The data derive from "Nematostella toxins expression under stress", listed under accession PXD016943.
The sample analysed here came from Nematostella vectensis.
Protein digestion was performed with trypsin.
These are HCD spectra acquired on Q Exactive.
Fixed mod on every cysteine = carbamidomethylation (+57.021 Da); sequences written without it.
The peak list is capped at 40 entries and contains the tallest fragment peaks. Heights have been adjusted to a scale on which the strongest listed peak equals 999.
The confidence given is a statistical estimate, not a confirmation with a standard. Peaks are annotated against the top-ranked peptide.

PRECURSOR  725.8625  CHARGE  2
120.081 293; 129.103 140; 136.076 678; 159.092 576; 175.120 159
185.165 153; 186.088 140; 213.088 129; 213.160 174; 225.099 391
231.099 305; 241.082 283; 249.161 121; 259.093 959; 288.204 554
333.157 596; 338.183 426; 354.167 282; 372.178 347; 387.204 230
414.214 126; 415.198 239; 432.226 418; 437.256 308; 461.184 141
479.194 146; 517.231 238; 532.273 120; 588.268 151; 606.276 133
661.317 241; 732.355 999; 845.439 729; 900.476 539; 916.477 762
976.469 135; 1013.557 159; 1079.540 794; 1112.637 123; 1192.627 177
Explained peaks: 136.076 = immonium Y | 175.120 = y(1) | 231.099 = a(2) | 241.082 = b(2)-H2O | 259.093 = b(2) | 288.204 = y(2) | 354.167 = b(3)-H2O | 372.178 = b(3) | 414.214 = y(7)-H2O²⁺ | 517.231 = b(4)-H2O | 532.273 = y(4) | 588.268 = b(5)-H2O | 606.276 = b(5) | 661.317 = y(5) | 732.355 = y(6) | 845.439 = y(7) | 916.477 = y(8) | 1079.540 = y(9) | 1192.627 = y(10)
Peptide: EEIYAIAEEDLR - 99%
Matched intensity: 59% | From protein: Failed axon connections homolog (NEMVEDRAFT_v1g98829, A7RZI7) | Position in protein: 153-164 | Protein's organism: Nematostella vectensis | Precursor neutral mass: 1449.710 Da | Stretches of unproven order: E9-D10